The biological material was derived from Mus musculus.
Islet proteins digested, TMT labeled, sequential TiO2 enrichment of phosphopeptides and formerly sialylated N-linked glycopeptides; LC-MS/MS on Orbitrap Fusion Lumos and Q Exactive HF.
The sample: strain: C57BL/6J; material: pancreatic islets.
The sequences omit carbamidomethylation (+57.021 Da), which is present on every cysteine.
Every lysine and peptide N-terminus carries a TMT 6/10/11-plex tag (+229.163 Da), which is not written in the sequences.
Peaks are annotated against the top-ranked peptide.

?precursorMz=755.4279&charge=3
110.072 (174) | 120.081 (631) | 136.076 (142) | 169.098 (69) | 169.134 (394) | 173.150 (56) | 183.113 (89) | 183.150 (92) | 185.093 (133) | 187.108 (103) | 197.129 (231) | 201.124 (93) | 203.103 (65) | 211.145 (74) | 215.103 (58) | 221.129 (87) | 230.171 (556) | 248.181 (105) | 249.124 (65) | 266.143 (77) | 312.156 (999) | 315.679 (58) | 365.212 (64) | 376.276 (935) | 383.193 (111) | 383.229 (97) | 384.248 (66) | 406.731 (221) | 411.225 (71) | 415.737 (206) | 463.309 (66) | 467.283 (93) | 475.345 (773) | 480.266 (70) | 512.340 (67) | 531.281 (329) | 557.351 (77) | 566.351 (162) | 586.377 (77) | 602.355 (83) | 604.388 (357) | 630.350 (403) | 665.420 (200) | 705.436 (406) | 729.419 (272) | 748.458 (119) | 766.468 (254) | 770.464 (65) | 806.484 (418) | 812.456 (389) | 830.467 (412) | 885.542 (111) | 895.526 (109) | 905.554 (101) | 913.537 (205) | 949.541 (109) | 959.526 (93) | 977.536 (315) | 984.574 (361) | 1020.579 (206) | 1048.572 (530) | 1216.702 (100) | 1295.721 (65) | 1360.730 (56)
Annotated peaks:
- immonium F, 120.08
- internal-AP, 169.10
- internal-PV-CO, 169.13
- internal-VT-H2O, 183.11
- internal-TT-H2O, 185.09
- internal-VN[Deamidated]-CO, 187.11
- internal-PV, 197.13
- internal-VT, 201.12
- internal-TT, 203.10
- internal-VN[Deamidated], 215.10
- internal-TF-CO, 221.13
- tag ion, 230.17
- internal-TF, 249.12
- internal-PVN[Deamidated], 312.16
- y1, 376.28
- internal-APVN[Deamidated], 383.19
- b2, 384.25
- internal-PVN[Deamidated]V, 411.23
- b3-CH4SO, 467.28
- y2, 475.35
- b3, 531.28
- b4-CH4SO, 566.35
- y3-H2O, 586.38
- a4, 602.36
- y3, 604.39
- b4, 630.35
- b5-CH4SO, 665.42
- y4, 705.44
- b5, 729.42
- b6-CH4SO, 766.47
- y5, 806.48
- b6-H2O, 812.46
- b6, 830.47
- y6, 905.55
- b7-CH4SO, 913.54
- a7, 949.54
- b7-H2O, 959.53
- b7, 977.54
- b8-CH4SO, 984.57
- y7, 1020.58
- b8, 1048.57
- y9, 1216.70
- b11-CH4SO, 1295.72
Best candidate: PGM[Oxidation]VVTFAPVN[Deamidated]VTTEVK (99%)
PTMs: oxidation on M3 and deamidation on N11
Molecular formula: C97[13C]8H172N20[15N]2O30S
Calculated monoisotopic mass: 2263.2540 Da
Precursor mass error: +3.5 ppm
Matched intensity: 84%
Bonds covered: 14 of 16
Taxon: Mus musculus
Residues the ladder does not order: P1-G2, P9-V10